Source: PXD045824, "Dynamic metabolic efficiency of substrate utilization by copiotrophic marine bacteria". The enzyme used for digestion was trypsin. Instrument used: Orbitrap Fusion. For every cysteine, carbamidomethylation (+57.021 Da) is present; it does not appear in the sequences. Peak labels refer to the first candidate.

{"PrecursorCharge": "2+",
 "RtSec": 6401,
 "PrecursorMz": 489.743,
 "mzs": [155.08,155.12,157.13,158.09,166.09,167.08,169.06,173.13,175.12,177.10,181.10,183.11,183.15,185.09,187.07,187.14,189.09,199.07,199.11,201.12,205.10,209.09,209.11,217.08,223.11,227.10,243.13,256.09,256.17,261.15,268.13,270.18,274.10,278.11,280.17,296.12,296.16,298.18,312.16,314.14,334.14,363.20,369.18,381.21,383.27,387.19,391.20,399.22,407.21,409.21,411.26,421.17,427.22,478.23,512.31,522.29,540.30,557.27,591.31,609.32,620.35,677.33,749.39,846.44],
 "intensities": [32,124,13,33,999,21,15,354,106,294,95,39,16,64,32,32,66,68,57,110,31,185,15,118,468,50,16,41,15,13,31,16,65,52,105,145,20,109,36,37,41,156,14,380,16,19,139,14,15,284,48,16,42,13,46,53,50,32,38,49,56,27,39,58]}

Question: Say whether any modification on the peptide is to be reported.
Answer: None.

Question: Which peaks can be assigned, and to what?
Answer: {"y1 +F": 166.09, "y2 +G": 223.11, "b2 +EP": 227.10, "b3 +S": 314.14, "b4 +I": 427.22, "b5 +L": 540.30, "y2-H2O": 205.10, "y3-H2O": 334.14, "y4-H2O": 421.17, "b2-H2O": 209.09, "b3-H2O": 296.12, "b4-H2O": 409.21, "b5-H2O": 522.29, "b6-H2O": 609.32, "a2": 199.11, "a4": 399.22, "a5": 512.31, "internal EG-H2O": 169.06, "internal SI-CO": 173.13, "internal SI-H2O": 183.11, "internal PS": 185.09, "internal EG": 187.07, "internal SE-CO": 189.09, "internal SE-H2O": 199.07, "internal SI": 201.12, "internal SE": 217.08, "internal SEG-H2O": 256.09, "internal SEG": 274.10, "internal PSI-H2O": 280.17, "internal PSI": 298.18, "internal LSEG": 387.19, "internal PSIL": 411.26}

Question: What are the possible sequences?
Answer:
1) EPSILSEGF (prob. 99%)

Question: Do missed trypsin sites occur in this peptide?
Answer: Missed cleavages: none.

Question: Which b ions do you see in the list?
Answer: b2, b3, b4 and b5.

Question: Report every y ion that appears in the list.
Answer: y1 and y2.